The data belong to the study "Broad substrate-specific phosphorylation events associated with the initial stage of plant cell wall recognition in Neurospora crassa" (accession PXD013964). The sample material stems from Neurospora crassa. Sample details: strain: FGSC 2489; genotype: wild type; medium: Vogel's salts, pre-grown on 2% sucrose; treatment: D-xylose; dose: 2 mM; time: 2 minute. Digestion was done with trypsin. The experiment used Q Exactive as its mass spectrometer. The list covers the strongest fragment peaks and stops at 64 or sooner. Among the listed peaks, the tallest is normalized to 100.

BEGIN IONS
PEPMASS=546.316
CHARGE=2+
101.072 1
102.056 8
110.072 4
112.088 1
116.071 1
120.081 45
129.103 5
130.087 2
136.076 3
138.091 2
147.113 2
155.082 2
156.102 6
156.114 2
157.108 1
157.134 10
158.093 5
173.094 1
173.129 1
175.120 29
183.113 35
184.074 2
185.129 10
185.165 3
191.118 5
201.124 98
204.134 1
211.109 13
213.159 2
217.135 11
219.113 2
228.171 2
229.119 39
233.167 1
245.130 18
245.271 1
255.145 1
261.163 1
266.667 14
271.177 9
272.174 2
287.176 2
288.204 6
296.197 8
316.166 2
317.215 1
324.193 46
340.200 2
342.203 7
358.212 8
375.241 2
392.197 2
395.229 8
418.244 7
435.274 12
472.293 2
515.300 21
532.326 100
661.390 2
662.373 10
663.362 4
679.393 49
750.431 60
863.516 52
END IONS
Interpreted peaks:
mz,ion
532.326,y4
201.124,a2
750.431,y6
863.516,y7
679.393,y5
324.193,b3-18
120.081,imm F
229.119,b2
175.120,y1
515.300,y4-17
245.130,int(FP)
266.667,y4^2
211.109,b2-18
435.274,y3
217.135,int(FP-28)
157.134,int(LA-28)
185.129,int(LA)
662.373,y5-17
271.177,y2-17
102.056,a1
395.229,b4-18
358.212,int(PFL)
418.244,y3-17
342.203,b3
288.204,y2
191.118,int(AF-28)
158.093,y1-17
185.165,int(VL-28)
340.200,y5^2
316.166,int(AFP)
219.113,int(AF)
392.197,int(FPF)
213.159,int(VL)
233.167,int(FL-28)
112.088,imm R-17
157.108,y1-18
261.163,int(FL)
Candidate: EVLAFPFLR (99%)
Molecular formula: C54H82N12O12
Bond coverage: 7 of 8
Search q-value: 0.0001
From protein: lysine--tRNA ligase (NCU04020, Q1K609)
Observed mass: 1090.617 Da
Residues the ladder does not order: E1-V2